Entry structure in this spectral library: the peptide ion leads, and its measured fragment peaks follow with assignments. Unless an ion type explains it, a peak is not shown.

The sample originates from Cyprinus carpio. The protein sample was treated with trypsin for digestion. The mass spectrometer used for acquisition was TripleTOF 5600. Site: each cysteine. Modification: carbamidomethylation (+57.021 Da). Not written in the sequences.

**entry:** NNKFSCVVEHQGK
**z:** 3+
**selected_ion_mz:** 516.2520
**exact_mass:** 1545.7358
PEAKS
110.07 14 "imm H"
120.08 10 "imm F"
129.10 52 "y1-H2O"
212.07 7 "b2-NH3"
314.18 14 "y3-H2O"
315.17 32 "y3-NH3"
332.20 19 "y3"
390.21 46 "y7-NH3++"
469.25 58 "y4"
487.23 18 "b4-NH3"
522.26 12 "y9++"
580.28 25 "y5-H2O"
591.29 12 "b5"
595.79 42 "y10++"
598.30 68 "y5"
659.84 24 "y11++"
697.36 100 "y6"
708.33 14 "y12-NH3++"
751.32 44 "b6"
796.44 43 "y7"
850.40 33 "b7"
956.46 9 "y8"
1043.51 12 "y9"
1190.55 4 "y10"
Certainty: confident, 99%

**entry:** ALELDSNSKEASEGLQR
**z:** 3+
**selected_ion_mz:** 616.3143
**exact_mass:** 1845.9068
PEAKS
157.13 62 "a2"
185.13 23 "b2"
229.12 9 "int LD"
416.26 6 "y3"
473.28 29 "y4"
602.33 12 "y5"
653.33 32 "y12++"
689.35 32 "y6"
716.34 11 "b14++"
758.37 15 "y14-H2O++"
760.40 47 "y7"
767.38 58 "y14++"
822.90 20 "y15-H2O++"
831.90 100 "y15++"
871.42 17 "y8-H2O"
889.44 66 "y8"
1017.54 38 "y9"
1104.57 26 "y10"
1420.66 30 "y13"
Certainty: probable, 90%